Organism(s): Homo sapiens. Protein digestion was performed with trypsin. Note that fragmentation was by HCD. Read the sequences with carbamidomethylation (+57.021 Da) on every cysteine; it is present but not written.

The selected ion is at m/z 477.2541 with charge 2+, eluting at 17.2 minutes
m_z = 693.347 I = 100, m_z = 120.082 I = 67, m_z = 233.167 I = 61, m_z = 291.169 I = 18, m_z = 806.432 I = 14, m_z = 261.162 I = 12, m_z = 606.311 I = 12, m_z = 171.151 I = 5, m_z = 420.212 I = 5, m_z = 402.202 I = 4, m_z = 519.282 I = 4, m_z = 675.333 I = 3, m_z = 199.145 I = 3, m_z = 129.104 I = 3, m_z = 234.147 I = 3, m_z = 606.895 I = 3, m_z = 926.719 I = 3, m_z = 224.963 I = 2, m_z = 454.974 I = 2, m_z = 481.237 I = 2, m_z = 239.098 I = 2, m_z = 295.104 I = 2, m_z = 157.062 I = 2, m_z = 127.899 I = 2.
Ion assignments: {"234.147": "y2 +SK", "291.169": "y3 +G", "420.212": "y4 +E", "519.282": "y5 +V", "606.311": "y6 +S", "693.347": "y7 +S", "806.432": "y8 +L", "261.162": "b2 +FL", "129.104": "y1-H2O", "402.202": "y4-H2O", "675.333": "y7-H2O", "233.167": "a2", "120.082": "imm(F)"}
Assignment: FLSSVEGSK (confidence 0.99)
Modified residues: none | Mass error: +7.4 ppm | Explained intensity: 91% | Bond coverage: 7 of 8 | From protein: Tigger transposable element-derived protein 4 (TIGD4, Q8IY51) | Residues: 338-346 | Organism: Homo sapiens | Neutral mass: 952.494 Da | Order not fixed by the main ion series: S8-K9